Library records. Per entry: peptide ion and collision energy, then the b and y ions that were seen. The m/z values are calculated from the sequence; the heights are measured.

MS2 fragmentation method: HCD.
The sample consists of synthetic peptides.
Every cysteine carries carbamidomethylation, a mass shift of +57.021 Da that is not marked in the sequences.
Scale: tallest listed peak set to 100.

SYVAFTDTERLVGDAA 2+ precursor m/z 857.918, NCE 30
161.092[16.0] = y2
251.103[100.0] = b2
276.119[1.0] = y3
333.140[5.0] = y4
350.171[75.0] = b3
421.208[23.0] = b4
432.209[4.0] = y5
568.277[6.0] = b5
585.775[5.0] = b10++
669.324[2.0] = b6
701.394[8.0] = y7
830.437[5.0] = y8
931.484[17.0] = y9
1046.511[22.0] = y10
1147.559[43.0] = y11
1170.543[7.0] = b10
1283.627[10.0] = b11
1294.627[37.0] = y12
1365.664[34.0] = y13
1382.695[14.0] = b12
1464.733[6.0] = y14

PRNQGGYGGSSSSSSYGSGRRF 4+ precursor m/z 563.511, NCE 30
166.086[5.0] = y1
248.635[2.0] = b4++
254.161[2.0] = b2
305.656[3.0] = b6++
368.204[3.0] = b3
387.188[5.0] = b7++
415.699[3.0] = b8++
421.717[2.0] = y7++
444.210[3.0] = b9++
465.233[6.0] = y8++
487.726[2.0] = b10++
493.559[1.0] = y15+++
496.263[4.0] = b4
508.749[13.0] = y9++
531.242[2.0] = b11++
547.913[4.0] = y16+++
552.265[31.0] = y10++
553.284[9.0] = b5
595.781[50.0] = y11++
610.306[39.0] = b6
639.297[47.0] = y12++
682.813[34.0] = y13++
711.324[40.0] = y14++
718.662[3.0] = y21+++
739.835[100.0] = y15++
773.369[16.0] = b7
821.366[9.0] = y16++
830.390[7.0] = b8
849.877[5.0] = y17++
878.388[2.0] = y18++
887.412[6.0] = b9
974.444[2.0] = b10

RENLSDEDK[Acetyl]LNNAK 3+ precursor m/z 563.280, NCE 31
147.113[11.0] = y1
218.150[15.0] = y2
257.143[3.0] = b4++
280.164[1.0] = y5++
300.659[4.0] = b5++
332.193[21.0] = y3
358.172[2.0] = b6++
365.216[15.0] = y6++
400.194[58.0] = b3
422.730[6.0] = y7++
446.236[79.0] = y4
513.278[62.0] = b4
559.320[100.0] = y5
565.260[3.0] = b9++
600.310[35.0] = b5
715.337[85.0] = b6
729.425[43.0] = y6
735.845[1.0] = b12++
771.363[1.0] = b13++
844.452[32.0] = y7
959.406[34.0] = b8
973.495[11.0] = y8
1088.522[11.0] = y9
1129.512[20.0] = b9
1175.554[3.0] = y10

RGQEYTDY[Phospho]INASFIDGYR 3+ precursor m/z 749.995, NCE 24
175.119[5.0] = y1
338.182[4.0] = y2
385.695[7.0] = y6++
395.204[22.0] = y3
471.231[14.0] = b4
510.231[44.0] = y4
521.751[5.0] = y9++
547.203[58.0] = b8++
603.745[18.0] = b9++
623.315[63.0] = y5
634.294[16.0] = b5
660.766[39.0] = b10++
696.285[100.0] = b11++
735.342[12.0] = b6
739.801[11.0] = b12++
770.383[71.0] = y6
850.369[28.0] = b7
857.415[90.0] = y7
928.452[41.0] = y8
1042.495[60.0] = y9
1093.399[82.0] = b8
1155.579[5.0] = y10
1206.483[40.0] = b9
1320.526[5.0] = b10

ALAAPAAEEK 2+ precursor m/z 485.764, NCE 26
185.128[54.0] = b2
256.166[51.0] = b3
276.155[3.0] = y2
322.666[24.0] = y6++
327.203[12.0] = b4
358.185[3.0] = y7++
405.198[2.0] = y3
450.245[2.0] = y9++
476.235[3.0] = y4
547.272[3.0] = y5
644.325[90.0] = y6
715.362[30.0] = y7
786.399[100.0] = y8
899.483[1.0] = y9

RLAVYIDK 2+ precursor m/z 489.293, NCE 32
147.113[40.0] = y1
262.140[56.0] = y2
341.230[4.0] = b3
375.224[8.0] = y3
440.298[42.0] = b4
538.287[5.0] = y4
603.361[100.0] = b5
708.393[2.0] = y6
716.445[42.0] = b6
821.477[3.0] = y7
831.472[68.0] = b7

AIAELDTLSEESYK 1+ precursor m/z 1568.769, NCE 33
147.113[9.0] = y1
185.128[22.0] = b2
256.166[30.0] = b3
310.176[23.0] = y2
385.208[77.0] = b4
397.208[41.0] = y3
498.292[27.0] = b5
526.251[38.0] = y4
613.319[15.0] = b6
655.293[36.0] = y5
714.367[58.0] = b7
742.325[100.0] = y6
827.451[11.0] = b8
855.409[40.0] = y7
956.457[62.0] = y8
1071.484[24.0] = y9
1184.568[19.0] = y10
1384.648[14.0] = y12

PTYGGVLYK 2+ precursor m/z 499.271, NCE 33
147.113[40.0] = y1
199.108[51.0] = b2
310.176[64.0] = y2
362.171[4.0] = b3
400.221[1.0] = y7++
419.193[2.0] = b4
423.260[46.0] = y3
476.214[7.0] = b5
522.329[6.0] = y4
575.282[21.0] = b6
579.350[13.0] = y5
636.372[62.0] = y6
688.366[7.0] = b7
799.435[100.0] = y7
900.483[95.0] = y8

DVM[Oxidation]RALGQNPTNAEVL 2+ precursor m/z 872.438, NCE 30
132.102[8.0] = y1
215.103[4.0] = b2
231.170[20.0] = y2
362.138[3.0] = b3
501.245[7.0] = b9++
518.239[4.0] = b4
549.772[4.0] = b10++
589.276[16.0] = b5
600.296[8.0] = b11++
657.317[5.0] = b12++
692.836[87.0] = b13++
702.360[49.0] = b6
743.393[16.0] = y7
757.357[9.0] = b14++
759.382[10.0] = b7
806.891[3.0] = b15++
887.440[43.0] = b8
1001.483[100.0] = b9
1199.584[16.0] = b11
1313.627[9.0] = b12
1384.664[7.0] = b13
1513.706[10.0] = b14

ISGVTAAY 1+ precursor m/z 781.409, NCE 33
182.081[35.2] = y1
201.123[54.9] = b2
253.118[100.0] = y2
258.145[100.0] = b3
324.155[8.5] = y3
357.213[32.4] = b4
425.203[21.1] = y4
458.261[21.1] = b5
529.298[35.2] = b6
600.335[21.1] = b7